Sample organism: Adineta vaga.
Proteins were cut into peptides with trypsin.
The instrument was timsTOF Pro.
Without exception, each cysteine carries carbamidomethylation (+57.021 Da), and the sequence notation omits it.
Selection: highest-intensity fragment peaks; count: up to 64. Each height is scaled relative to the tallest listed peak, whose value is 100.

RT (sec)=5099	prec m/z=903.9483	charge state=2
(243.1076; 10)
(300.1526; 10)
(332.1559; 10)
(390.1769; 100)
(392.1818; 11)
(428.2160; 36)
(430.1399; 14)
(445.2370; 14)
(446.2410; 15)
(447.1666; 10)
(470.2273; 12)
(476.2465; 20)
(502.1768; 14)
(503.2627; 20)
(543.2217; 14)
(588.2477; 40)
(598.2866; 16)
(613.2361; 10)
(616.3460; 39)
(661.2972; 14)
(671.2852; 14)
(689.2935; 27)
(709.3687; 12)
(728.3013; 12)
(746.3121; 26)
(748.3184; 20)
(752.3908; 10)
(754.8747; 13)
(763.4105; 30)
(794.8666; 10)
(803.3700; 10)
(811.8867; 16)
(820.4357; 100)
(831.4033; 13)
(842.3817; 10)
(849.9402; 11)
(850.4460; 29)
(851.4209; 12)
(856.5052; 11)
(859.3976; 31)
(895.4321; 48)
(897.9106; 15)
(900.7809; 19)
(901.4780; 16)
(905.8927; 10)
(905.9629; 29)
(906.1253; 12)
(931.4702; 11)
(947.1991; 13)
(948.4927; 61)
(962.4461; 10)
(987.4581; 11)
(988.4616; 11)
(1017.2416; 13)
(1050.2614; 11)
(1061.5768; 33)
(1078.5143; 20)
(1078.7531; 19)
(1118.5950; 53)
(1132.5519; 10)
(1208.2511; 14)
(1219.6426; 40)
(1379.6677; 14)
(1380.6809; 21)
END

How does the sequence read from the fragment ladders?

Precursor: m/z 903.9483; charge: 2+; neutral mass: 1805.882 Da.

y ladder as read from the C-terminus, with water plus a proton (19.018) as the base:
y2 243.1076: +224.0898 = perhaps H + S (order unknown)
y3 390.1769: +147.0693 = F
y4 503.2627: +113.0858 = L/I
y5 616.3460: +113.0833 = L/I
y6 763.4105: +147.0645 = F
y7 820.4357: +57.0252 = G
y8 948.4927: +128.0570 = Q
y9 1061.5768: +113.0841 = L/I
y10 1118.5950: +57.0182 = G
y11 1219.6426: +101.0476 = T
y12 1379.6677: +160.0251 = C(+57.02)
Mass difference, last y ion to MH+: 427.22 = an unassigned stretch

b series | from N-terminus | start H+ (1.007):
b ion 300.1526: +299.1453 = perhaps L/I + W (order unknown)
b ion 428.2160: +128.0634 = Q
b ion 588.2477: +160.0317 = C(+57.02)
b ion 689.2935: +101.0458 = T
b ion 746.3121: +57.0186 = G
b ion 859.3976: +113.0855 = L/I
b ion 987.4581: +128.0605 = Q

Partial sequence: <gap 299.1453>QCTGLQGFLLF<gap 224.0898>. Each L may be isoleucine.

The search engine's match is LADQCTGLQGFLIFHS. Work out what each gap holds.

- LAD: calculated 299.148, observed 299.1453
- HS: calculated 224.091, observed 224.0898
Whole peptide: calculated 1805.877 Da, measured 1805.882.

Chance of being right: 0.99
Annotated peaks:
- 243.1076: y2
- 300.1526: b3
- 390.1769: y3
- 428.2160: b4
- 446.2410: internal LQGF
- 447.1666: internal QCTG
- 503.2627: y4
- 588.2477: b5
- 616.3460: y5
- 661.2972: a6
- 671.2852: b6-H2O
- 689.2935: b6
- 728.3013: b7-H2O
- 746.3121: b7
- 763.4105: y6
- 803.3700: y14-NH3^2
- 811.8867: y14^2
- 820.4357: y7
- 831.4033: a8
- 842.3817: b8-NH3
- 851.4209: b15^2
- 859.3976: b8
- 895.4321: precursor-NH3^2
- 931.4702: y8-NH3
- 948.4927: y8
- 987.4581: b9
- 988.4616: b9 M+1
- 1061.5768: y9
- 1118.5950: y10
- 1219.6426: y11
- 1379.6677: y12
- 1380.6809: y12 M+1